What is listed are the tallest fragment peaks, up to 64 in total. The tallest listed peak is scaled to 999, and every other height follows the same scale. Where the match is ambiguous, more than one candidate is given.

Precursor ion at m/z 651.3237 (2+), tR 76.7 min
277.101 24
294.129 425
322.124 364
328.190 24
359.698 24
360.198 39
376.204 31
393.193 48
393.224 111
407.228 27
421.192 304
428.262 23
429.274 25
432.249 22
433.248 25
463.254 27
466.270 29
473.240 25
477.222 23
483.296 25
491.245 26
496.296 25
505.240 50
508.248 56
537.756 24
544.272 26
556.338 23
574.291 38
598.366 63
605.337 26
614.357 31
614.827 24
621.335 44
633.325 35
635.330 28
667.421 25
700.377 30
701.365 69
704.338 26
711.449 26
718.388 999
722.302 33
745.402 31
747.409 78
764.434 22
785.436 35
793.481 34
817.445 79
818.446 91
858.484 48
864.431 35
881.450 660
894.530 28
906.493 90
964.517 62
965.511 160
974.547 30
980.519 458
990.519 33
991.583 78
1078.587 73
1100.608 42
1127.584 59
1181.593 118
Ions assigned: 393.224 y3 +FAR; 508.248 y4 +D; 621.335 y5 +L; 718.388 y6 +P; 359.698 y6++; 881.450 y7 +Y; 980.519 y8 +V; 1127.584 y9 +F; 322.124 b2 +C(pam)F; 421.192 b3 +V; 700.377 y6-H2O; 701.365 y6-NH3; 864.431 y7-NH3; 294.129 a2; 393.193 a3; 473.240 int(PLDF)
Call: C(pam)FVYPLDFAR
Posterior probability: 0.99
Elemental formula: C62H88N14O15S
Calculated monoisotopic mass: 1300.6274 Da
Share of listed intensity explained: 65%
Specificity: one end was not made by the enzyme

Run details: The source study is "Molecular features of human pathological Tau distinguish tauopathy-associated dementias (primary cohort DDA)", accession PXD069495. Organism of origin: Homo sapiens. Experimental condition: material: cerebral cortex; clinical group: chronic traumatic encephalopathy; extract: sarkosyl-insoluble fraction. Digestion of the proteins employed trypsin. Mass spectrometer used: timsTOF Pro.